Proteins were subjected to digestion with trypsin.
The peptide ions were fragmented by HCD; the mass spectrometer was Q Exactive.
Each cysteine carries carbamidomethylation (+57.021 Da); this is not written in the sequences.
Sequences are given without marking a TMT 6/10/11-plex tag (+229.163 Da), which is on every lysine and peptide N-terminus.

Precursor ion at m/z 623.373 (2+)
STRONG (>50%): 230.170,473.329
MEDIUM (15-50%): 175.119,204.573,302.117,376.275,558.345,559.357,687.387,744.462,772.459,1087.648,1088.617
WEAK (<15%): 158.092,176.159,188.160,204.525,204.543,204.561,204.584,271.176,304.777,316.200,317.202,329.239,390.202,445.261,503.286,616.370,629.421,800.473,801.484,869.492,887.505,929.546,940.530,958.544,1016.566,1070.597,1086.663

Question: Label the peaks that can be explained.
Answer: 175.119 y1 +R, 559.357 y5, 801.484 y7 +IE, 929.546 y8 +Q, 317.202 b1 +S, 445.261 b2 +Q, 558.345 b3 +I, 687.387 b4 +E, 800.473 b5 +I, 887.505 b6 +S, 958.544 b7 +A, 158.092 y1-17, 271.176 y2-17, 869.492 b6-18, 940.530 b7-18, 230.170 whole tag

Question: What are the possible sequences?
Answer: SQIEISAIR
Est. probability: 99%
Could also be: none